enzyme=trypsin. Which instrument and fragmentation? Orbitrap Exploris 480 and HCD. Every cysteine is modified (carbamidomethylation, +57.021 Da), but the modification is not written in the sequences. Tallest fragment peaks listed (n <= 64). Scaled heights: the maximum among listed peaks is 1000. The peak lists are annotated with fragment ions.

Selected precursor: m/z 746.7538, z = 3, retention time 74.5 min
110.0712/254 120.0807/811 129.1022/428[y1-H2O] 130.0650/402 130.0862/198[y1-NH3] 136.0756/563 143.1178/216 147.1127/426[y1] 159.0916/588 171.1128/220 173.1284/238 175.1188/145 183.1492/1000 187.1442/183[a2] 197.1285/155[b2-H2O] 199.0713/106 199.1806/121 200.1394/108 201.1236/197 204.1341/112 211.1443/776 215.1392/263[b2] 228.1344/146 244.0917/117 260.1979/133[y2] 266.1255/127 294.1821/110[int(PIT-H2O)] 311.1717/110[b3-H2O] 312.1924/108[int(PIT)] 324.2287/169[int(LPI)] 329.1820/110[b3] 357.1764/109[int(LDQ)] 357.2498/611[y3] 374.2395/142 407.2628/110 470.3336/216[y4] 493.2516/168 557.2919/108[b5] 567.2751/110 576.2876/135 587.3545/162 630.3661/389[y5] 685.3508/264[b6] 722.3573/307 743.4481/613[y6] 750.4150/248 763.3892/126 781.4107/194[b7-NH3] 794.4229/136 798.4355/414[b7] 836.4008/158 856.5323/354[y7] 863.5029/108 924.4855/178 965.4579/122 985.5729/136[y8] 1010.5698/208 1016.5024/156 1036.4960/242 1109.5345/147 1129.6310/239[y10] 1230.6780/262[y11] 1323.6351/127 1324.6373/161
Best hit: LTNLDQLPITGSEIICLPIK (prob. 99%)
Modified residues: only the fixed ones; Calculated mass: 2237.2341 Da; Cleavages seen: 15 of 19; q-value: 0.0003; Neutral mass: 2237.240 Da; Order not shown by the fragments: L1-T2, L4-D5, P8-I9, G11-S12
Further peaks fit a co-eluting peptide: HQNLTQWGAVPLLTVDVWEHAYYLK, 4+, precursor 746.14. Ions: 266.1255 = b2; 493.2516 = b4; 722.3573 = b6; 794.4229 = y6; 965.4579 = b8; 1036.4960 = b9; 1109.5345 = y8; 1323.6351 = y10